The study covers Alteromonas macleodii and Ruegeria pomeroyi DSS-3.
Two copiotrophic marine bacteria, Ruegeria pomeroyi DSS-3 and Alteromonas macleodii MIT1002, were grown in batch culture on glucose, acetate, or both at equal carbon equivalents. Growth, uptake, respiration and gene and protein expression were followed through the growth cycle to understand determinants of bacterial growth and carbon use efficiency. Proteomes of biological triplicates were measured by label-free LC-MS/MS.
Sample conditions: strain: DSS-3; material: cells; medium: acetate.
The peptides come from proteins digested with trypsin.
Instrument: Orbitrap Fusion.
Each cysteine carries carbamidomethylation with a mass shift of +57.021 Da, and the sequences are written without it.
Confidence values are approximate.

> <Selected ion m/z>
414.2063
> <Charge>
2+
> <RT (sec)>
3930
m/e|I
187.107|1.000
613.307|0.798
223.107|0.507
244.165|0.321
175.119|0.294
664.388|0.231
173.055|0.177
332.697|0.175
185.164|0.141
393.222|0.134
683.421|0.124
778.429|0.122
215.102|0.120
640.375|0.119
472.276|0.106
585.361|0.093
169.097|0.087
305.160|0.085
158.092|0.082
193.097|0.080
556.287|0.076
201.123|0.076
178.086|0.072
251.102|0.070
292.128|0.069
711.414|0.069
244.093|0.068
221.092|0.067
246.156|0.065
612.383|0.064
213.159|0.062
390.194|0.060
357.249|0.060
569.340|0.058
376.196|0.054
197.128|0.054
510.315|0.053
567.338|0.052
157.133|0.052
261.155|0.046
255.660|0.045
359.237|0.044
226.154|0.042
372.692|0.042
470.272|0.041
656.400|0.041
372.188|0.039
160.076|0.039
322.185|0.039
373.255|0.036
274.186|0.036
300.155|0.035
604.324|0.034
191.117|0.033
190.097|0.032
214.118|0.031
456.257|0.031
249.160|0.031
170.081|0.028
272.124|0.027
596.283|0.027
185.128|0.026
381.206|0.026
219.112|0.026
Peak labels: y1-NH3 (158.09); y1 (175.12); a2 (187.11); b2 (215.10); b3 (272.12); internal GYA (292.13); y2-NH3 (305.16); y2 (322.19); y3-NH3 (376.20); y3 (393.22); y4 (556.29); y5-NH3 (596.28); y5 (613.31)
Best candidate: DVGYAFR - 0.99
Mass error: +0.8 ppm | Explained intensity: 41% | Backbone bonds with an ion: 5 of 6 | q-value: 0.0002 | From protein: Cobaltochelatase subunit CobS (SPO2853, Q5LPJ5) | Precursor neutral mass: 826.398 Da